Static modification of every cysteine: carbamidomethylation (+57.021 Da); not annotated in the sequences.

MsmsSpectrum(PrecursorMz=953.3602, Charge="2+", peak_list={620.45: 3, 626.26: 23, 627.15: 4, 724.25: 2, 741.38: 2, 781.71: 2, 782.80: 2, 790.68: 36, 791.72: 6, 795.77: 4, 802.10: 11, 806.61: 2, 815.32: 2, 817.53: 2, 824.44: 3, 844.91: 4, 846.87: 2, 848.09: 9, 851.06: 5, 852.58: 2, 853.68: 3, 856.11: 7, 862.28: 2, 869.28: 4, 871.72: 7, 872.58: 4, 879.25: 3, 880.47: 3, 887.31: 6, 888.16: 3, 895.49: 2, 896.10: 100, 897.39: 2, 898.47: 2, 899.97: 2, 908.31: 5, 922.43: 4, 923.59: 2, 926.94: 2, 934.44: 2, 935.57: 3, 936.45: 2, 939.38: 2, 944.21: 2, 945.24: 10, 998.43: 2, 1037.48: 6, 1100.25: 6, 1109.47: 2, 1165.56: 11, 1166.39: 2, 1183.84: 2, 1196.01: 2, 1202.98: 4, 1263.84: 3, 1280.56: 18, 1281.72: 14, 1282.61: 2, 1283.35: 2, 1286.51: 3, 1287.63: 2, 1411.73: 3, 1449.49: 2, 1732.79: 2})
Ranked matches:
  DAGGRYCQEQDMCCR (0.99)
Modified residues: only the fixed ones | Theoretical neutral mass: 1904.7022 Da | Precursor error: +1.9 ppm | From protein: Tubulointerstitial nephritis antigen-like (Tinagl1, Q99JR5) | Residues: 41-55 | Neutral mass: 1904.706 Da
Peak labels: 620.45 is b_6 | 626.26 is y_4 | 627.15 is y_4 isotope | 741.38 is y_5 | 869.28 is y_6 | 880.47 is a_8 | 896.10 is y_14(2+) | 908.31 is b_8 | 945.24 is p-17(2+) | 998.43 is y_7 | 1037.48 is b_9 | 1165.56 is b_10 | 1166.39 is b_10 isotope | 1280.56 is b_11 | 1281.72 is b_11 isotope | 1286.51 is y_9 | 1287.63 is y_9 isotope | 1449.49 is y_10

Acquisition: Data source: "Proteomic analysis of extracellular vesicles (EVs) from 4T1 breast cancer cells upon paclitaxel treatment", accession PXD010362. Taxon: Mus musculus. Conditions of this sample: strain: 4T1; material: extracellular vesicles; treatment: vehicle (cremophor); time: 72 h; medium: EV-depleted medium with 5% FBS. The measurements were made on LTQ Orbitrap Elite. Low-resolution MS/MS; allow 0.5 m/z on fragment masses.